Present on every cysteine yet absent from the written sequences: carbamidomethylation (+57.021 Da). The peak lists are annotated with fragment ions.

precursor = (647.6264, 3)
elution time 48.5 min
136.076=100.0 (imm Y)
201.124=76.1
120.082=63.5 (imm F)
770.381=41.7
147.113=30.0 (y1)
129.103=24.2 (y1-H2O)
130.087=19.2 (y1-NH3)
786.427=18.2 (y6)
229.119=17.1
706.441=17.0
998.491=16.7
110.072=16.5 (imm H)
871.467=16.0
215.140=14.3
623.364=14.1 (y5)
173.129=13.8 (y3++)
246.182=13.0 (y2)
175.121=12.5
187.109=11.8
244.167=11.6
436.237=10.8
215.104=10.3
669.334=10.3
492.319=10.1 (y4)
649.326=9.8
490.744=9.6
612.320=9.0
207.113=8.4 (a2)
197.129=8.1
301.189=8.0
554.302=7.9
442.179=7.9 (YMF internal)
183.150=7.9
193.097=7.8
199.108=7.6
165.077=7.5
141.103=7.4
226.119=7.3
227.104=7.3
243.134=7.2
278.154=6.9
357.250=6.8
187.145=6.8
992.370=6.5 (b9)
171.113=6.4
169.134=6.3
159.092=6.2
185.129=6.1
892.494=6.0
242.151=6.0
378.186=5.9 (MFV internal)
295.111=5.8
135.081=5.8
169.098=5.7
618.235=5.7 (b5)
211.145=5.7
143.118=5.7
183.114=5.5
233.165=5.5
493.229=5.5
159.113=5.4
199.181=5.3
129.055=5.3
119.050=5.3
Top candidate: FSDHMSETGYYMFVVK
Confidence in the match: 0.99
PTMs: none
Molecular formula: C89H125N19O26S2
Mass error: +4.6 ppm
Intensity explained: 42%
Observed mass: 1939.857 Da
Residues the ladder does not order: F1-M5, S6-G9

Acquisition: The protease here was trypsin. Tandem mass spectra were obtained on Q Exactive HF-X by means of HCD fragmentation.